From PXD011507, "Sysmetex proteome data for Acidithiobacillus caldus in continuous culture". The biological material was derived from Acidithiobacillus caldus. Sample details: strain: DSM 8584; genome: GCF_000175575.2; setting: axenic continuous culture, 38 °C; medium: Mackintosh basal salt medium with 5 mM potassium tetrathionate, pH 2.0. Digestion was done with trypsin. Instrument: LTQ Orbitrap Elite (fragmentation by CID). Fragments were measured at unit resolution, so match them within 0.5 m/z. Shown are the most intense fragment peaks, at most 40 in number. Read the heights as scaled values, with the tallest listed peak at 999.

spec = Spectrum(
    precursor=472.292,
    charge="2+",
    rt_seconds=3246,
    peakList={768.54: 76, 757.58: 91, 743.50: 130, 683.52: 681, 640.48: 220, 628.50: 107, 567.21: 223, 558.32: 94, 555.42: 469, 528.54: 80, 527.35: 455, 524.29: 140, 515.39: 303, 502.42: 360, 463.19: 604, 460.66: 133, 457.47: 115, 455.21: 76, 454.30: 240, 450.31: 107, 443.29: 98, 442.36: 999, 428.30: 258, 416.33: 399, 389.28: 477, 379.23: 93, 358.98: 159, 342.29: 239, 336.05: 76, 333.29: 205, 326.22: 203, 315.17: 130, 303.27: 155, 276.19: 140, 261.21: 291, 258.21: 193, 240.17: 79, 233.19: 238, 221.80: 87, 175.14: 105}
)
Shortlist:
* FLQIPLGR | 0.95
Modified residues: none
Matched intensity: 50%
Bond coverage: 4 of 7
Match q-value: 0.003
Protein: Ribose-phosphate pyrophosphokinase (prs, A0A1E7YJR3)
Order not shown by the fragments: F1-L2, P5-G7
Peak labels:
442.36  y4
683.52  y6
463.19  precursor-H2O^2
389.28  b3
555.42  y5
502.42  b4
261.21  b2
342.29  y6^2
233.19  a2
175.14  y1
443.29  y4+i
221.80  y4^2